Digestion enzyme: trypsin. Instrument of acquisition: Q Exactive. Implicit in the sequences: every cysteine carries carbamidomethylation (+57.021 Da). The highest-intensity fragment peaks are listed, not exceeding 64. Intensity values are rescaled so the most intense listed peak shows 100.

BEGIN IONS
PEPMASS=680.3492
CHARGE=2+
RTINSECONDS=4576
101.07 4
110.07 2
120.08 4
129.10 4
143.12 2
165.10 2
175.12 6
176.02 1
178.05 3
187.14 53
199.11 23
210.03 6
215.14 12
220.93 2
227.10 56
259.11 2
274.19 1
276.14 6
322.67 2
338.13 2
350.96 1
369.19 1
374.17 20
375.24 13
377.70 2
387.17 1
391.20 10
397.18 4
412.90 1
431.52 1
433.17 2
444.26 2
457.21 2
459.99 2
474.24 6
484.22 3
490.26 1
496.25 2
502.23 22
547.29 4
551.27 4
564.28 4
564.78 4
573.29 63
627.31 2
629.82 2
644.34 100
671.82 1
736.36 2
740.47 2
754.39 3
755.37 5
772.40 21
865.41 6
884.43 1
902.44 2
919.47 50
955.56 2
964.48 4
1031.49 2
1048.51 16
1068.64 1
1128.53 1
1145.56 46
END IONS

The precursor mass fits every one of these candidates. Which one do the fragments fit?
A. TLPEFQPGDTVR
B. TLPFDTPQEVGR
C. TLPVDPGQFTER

Candidate A, TLPEFQPGDTVR. Matched b and y ions: 14 for A, 7 for B and 7 for C.

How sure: confident
Fragment ions:
175.12,y1
274.19,y2
375.24,y3
490.26,y4
547.29,y5
644.34,y6
322.67,y6²⁺
772.40,y7
919.47,y8
1048.51,y9
1145.56,y10
573.29,y10²⁺
629.82,y11²⁺
215.14,b2
627.31,y6-NH3
754.39,y7-H2O
755.37,y7-NH3
377.70,y7-H2O²⁺
902.44,y8-NH3
1031.49,y9-NH3
564.28,y10-H2O²⁺
564.78,y10-NH3²⁺
187.14,a2
199.11,internal PE-CO
227.10,internal PE
276.14,internal FQ
374.17,internal PEF
502.23,internal PEFQ
101.07,immonium Q
120.08,immonium F